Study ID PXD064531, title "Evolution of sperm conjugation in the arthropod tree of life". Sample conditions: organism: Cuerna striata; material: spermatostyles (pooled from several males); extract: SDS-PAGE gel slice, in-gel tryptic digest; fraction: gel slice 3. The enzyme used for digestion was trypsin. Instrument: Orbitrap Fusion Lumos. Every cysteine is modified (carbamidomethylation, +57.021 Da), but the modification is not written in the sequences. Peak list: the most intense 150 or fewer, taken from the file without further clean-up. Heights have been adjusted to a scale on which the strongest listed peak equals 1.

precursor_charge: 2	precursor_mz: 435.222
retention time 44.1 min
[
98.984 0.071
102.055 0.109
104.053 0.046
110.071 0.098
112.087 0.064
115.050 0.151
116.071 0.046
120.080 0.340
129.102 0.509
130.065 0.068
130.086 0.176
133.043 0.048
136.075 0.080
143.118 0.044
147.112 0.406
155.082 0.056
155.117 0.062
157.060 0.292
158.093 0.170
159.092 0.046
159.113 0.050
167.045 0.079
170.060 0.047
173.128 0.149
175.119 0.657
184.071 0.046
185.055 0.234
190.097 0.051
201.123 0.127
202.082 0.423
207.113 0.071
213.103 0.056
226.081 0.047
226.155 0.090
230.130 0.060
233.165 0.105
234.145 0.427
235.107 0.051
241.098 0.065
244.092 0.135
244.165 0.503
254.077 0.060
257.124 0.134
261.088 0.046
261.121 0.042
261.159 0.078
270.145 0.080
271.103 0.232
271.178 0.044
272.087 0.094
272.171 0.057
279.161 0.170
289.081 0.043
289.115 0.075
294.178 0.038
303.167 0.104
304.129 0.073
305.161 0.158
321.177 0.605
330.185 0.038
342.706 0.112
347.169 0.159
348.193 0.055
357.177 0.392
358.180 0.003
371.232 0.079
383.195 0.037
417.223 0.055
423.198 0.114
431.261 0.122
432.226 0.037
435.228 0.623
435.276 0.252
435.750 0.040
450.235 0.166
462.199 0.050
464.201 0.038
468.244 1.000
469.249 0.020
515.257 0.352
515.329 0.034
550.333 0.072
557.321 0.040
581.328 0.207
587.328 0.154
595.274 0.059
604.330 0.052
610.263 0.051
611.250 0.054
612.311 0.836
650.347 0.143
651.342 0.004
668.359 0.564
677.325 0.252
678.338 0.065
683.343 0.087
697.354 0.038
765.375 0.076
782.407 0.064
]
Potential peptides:
  SNSLFSSK (confidence 0.99)
Modified residues: none | Formula: C37H60N10O14 | Calculated monoisotopic mass: 868.4290 Da | Precursor neutral mass: 868.429 Da | Residues the ladder does not order: none
Peak labels:
- y4, 468.244
- y3, 321.177
- y6, 668.359
- y1-H2O, 129.102
- y2, 234.145
- b2, 202.082
- y1, 147.112
- Imm-F, 120.080
- b2-NH3, 185.055
- b3-H2O, 271.103
- y5, 581.328
- y1-NH3, 130.086
- y4-H2O, 450.235
- y6-H2O, 650.347
- y3-H2O, 303.167
- b3-NH3, 272.087
- y7-NH3, 765.375
- b3, 289.115
- y7, 782.407
- int. SLF, 348.193
- b2-H2O, 184.071
- a3, 261.121
- y7-NH3(2+), 383.195
- y4 M+1, 469.249